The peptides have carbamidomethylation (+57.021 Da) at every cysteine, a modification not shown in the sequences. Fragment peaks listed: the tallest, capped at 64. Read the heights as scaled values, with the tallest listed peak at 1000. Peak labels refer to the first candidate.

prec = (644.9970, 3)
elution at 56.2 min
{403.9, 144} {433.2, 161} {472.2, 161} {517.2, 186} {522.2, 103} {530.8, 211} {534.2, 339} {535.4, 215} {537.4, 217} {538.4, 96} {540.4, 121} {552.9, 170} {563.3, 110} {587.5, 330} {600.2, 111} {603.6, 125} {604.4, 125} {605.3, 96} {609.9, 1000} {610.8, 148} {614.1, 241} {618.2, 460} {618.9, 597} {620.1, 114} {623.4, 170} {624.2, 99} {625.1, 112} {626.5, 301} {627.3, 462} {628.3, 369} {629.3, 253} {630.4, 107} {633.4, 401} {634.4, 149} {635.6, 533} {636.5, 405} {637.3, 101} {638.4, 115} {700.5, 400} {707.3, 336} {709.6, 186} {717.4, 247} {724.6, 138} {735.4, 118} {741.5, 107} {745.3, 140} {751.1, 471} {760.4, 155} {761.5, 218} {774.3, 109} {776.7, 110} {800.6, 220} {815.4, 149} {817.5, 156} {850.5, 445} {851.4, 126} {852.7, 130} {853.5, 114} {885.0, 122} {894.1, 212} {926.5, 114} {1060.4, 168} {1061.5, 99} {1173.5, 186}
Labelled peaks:
433.2,y_4
517.2,y_5-NH3
530.8,b_11++
534.2,y_5
587.5,b_12++
627.3,b_6-H2O
700.5,b_14++
709.6,y_14++
751.1,b_15++
760.4,y_7
774.3,b_7
817.5,y_16++
850.5,b_17++
894.1,b_18++
1060.4,b_11
1061.5,b_11 13C
1173.5,b_12
Proposed peptide: VAESEEETAGGLLLTQASK
Probability correct: 90%
Calculated mass: 1931.9688 Da
Explained intensity: 30%
Backbone bonds with an ion: 9 of 18
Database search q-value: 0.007
Stretches of unproven order: V1-E3, S4-E5, T8-G11, Q16-A17

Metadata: Proteolysis was carried out with trypsin. The technique used to fragment the peptides was CID. Fragment tolerance: 0.5 m/z.